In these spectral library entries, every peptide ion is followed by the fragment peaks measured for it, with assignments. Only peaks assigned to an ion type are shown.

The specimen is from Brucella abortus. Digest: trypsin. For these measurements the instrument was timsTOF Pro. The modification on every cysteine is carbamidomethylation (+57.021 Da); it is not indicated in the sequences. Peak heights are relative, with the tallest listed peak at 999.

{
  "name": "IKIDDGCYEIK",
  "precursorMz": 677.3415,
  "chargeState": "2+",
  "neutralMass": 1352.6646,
  "msms": {"242.19": [41, "b2"],"260.20": [27, "y2"],"337.26": [45, "b3-H2O"],"338.24": [50, "b3-NH3"],"355.27": [145, "b3"],"357.21": [27, "int(KID)"],"371.23": [41, "y3-H2O"],"389.24": [14, "y3"],"401.17": [44, "int(IDDG)"],"470.29": [50, "b4"],"510.16": [16, "int(GCYE)"],"585.32": [134, "b5"],"612.28": [101, "y10-NH3++"],"712.34": [42, "y5"],"769.36": [242, "y6"],"802.38": [26, "b7"],"884.39": [24, "y7"],"981.40": [27, "y8-H2O"],"999.41": [385, "y8"],"1094.48": [136, "b9"],"1112.49": [226, "y9"],"1207.55": [33, "b10"],"1240.59": [999, "y10"]}
}
P(correct): 99%

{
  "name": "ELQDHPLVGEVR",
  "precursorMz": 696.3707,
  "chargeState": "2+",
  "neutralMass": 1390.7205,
  "msms": {"274.19": [46, "y2"],"444.75": [29, "y8-H2O++"],"460.26": [19, "y4"],"486.22": [10, "b4"],"559.32": [32, "y5"],"566.79": [27, "y10-NH3++"],"575.30": [82, "y10++"],"595.28": [29, "a5"],"605.27": [13, "b5-H2O"],"623.28": [41, "b5"],"752.43": [12, "y7-NH3"],"769.46": [233, "y7"],"906.52": [47, "y8"],"1118.56": [17, "b10"],"1149.59": [19, "y10"],"1391.73": [999, "prec"]}
}
P(correct): 99%

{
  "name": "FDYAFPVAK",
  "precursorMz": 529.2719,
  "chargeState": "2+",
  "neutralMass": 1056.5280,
  "msms": {"201.12": [30, "y2-NH3"],"218.15": [106, "y2"],"263.10": [210, "b2"],"316.17": [79, "int(AFP)"],"317.22": [19, "y3"],"344.20": [19, "int(FPV)"],"350.13": [21, "int(DYA)"],"414.27": [999, "y4"],"415.24": [24, "int(AFPV)"],"426.17": [221, "b3"],"497.20": [107, "b4"],"544.32": [45, "y5-NH3"],"561.34": [591, "y5"],"632.38": [671, "y6"],"795.44": [646, "y7"],"893.45": [17, "y8-NH3"],"910.47": [323, "y8"]}
}
P(correct): 99%

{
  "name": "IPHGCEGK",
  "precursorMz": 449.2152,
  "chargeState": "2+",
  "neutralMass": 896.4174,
  "msms": {"235.12": [29, "int(PH)"],"347.11": [16, "int(GCE)"],"348.20": [43, "b3"],"355.12": [50, "int(HGC)"],"476.18": [13, "y4-NH3"],"484.16": [62, "int(HGCE)"],"493.21": [60, "y4"],"532.22": [23, "y5-H2O"],"550.23": [406, "y5"],"638.23": [69, "int(PHGCEG)"],"676.29": [25, "b6-H2O"],"687.29": [999, "y6"],"766.33": [51, "y7-H2O"],"784.34": [270, "y7"]}
}
P(correct): 98%

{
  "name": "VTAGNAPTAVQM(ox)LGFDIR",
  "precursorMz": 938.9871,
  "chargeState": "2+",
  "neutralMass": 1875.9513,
  "msms": {"288.21": [63, "y2"],"426.20": [68, "b5-NH3"],"496.25": [48, "b6-H2O"],"497.23": [86, "b6-NH3"],"514.26": [406, "b6"],"607.31": [258, "y5"],"720.40": [47, "y6"],"838.92": [32, "y16++"],"867.44": [85, "y7"],"882.47": [65, "b10"],"889.44": [34, "y17++"],"930.46": [29, "prec-NH3++"],"995.48": [26, "y8"],"1010.53": [39, "b11"],"1094.56": [29, "y9"],"1346.69": [29, "y12-NH3"],"1434.72": [28, "y13"],"1876.96": [999, "prec"]}
}
P(correct): 99%